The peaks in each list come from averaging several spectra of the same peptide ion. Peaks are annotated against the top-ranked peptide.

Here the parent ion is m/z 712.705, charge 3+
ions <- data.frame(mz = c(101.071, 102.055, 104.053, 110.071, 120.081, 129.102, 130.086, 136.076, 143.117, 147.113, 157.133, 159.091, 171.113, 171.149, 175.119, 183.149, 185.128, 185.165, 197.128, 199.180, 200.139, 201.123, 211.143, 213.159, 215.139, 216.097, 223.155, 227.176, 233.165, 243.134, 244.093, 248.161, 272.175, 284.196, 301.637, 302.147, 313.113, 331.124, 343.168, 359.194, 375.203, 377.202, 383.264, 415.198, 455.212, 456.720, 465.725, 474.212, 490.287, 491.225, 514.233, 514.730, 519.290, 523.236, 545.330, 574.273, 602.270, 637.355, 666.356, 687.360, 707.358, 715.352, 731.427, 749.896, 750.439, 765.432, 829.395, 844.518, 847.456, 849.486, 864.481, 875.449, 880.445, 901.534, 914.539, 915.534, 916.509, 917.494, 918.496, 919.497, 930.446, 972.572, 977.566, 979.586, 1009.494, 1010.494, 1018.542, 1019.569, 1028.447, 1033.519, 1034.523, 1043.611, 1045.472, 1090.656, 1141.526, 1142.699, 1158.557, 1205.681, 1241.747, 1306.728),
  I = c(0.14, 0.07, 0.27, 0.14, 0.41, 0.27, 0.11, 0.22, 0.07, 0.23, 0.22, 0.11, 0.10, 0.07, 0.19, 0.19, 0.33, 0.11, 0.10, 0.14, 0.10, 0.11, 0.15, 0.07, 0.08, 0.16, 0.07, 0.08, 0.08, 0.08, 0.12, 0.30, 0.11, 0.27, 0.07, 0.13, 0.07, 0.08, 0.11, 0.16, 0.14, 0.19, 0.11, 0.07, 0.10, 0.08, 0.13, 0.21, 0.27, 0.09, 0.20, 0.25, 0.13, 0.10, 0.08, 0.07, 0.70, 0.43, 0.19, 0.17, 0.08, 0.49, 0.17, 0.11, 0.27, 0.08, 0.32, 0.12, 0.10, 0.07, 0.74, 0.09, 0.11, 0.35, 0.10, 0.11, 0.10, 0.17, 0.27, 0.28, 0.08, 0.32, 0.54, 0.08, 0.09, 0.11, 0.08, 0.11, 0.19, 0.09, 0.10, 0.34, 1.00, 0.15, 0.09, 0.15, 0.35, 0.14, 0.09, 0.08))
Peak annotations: imm(Q) at 101.071, imm(E) at 102.055, imm(M) at 104.053, imm(F) at 120.081, y1-H2O at 129.102, y1-NH3 at 130.086, y1 at 147.113, int II-CO at 199.180, int LE-CO at 215.139, int NT at 216.097, int II at 227.176, int LE at 243.134, y2 at 248.161, b5^2+ at 301.637, int NTD-H2O at 313.113, int NTD at 331.124, b3 at 343.168, y3-H2O at 359.194, y3 at 377.202, b7^2+ at 415.198, b8-H2O^2+ at 456.720, b8^2+ at 465.725, b4 at 474.212, y4 at 490.287, b9-H2O^2+ at 514.233, b9-NH3^2+ at 514.730, b9^2+ at 523.236, a5 at 574.273, b5 at 602.270, y5 at 637.355, a6 at 687.360, b6 at 715.352, y6 at 750.439, b7 at 829.395, y7-H2O at 847.456, b15^2+ at 880.445, b8 at 930.446, b9-NH3 at 1028.447, b9 at 1045.472, b10-NH3 at 1141.526, b10 at 1158.557
Candidate peptides:
* RGEMQLNTDIIN[Deamidated]LFLETK | secure
Mods: deamidation on N12
Formula: C93H154N24O31S
Matched intensity: 49%
Cleavages seen: 14 of 17
Protein: Chemotaxis protein CheA (cheA, P07363)
Position in protein: 78-95

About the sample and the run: Sample source (organism): Escherichia coli. Fragmentation was done with HCD.